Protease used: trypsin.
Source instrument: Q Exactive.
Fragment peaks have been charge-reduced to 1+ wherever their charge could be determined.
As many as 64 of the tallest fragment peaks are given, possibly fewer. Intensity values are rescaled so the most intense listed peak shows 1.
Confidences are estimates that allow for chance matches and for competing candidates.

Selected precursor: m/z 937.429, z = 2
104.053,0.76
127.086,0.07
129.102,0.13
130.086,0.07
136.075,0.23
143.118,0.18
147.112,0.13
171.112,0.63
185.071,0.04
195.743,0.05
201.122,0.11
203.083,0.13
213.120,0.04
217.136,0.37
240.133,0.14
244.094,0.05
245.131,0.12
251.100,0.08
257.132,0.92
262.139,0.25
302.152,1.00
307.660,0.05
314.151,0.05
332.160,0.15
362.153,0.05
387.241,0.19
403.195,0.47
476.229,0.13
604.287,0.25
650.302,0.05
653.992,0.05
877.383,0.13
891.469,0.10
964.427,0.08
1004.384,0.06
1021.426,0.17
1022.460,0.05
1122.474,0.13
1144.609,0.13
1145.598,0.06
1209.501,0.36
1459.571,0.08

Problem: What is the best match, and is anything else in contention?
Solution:
- VAMISYSTGSSGEGADVDK, probability 99%

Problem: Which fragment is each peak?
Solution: 104.053 -> imm. M, 129.102 -> y1-H2O, 130.086 -> y1-NH3, 136.075 -> imm. Y, 143.118 -> a2, 147.112 -> y1, 171.112 -> b2, 201.122 -> int. IS, 203.083 -> int. AM, 217.136 -> int. MI-CO, 245.131 -> int. MI, 251.100 -> int. SY, 262.139 -> y2, 302.152 -> b3, 314.151 -> int. MIS-H2O, 332.160 -> int. MIS, 403.195 -> int. AMIS, 476.229 -> y4, 604.287 -> y6, 877.383 -> y9, 964.427 -> y10, 1021.426 -> y11, 1122.474 -> y12, 1209.501 -> y13

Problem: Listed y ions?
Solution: y1, y2, y4, y6, y9, y10, y11, y12 and y13.

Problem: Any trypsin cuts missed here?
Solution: None present.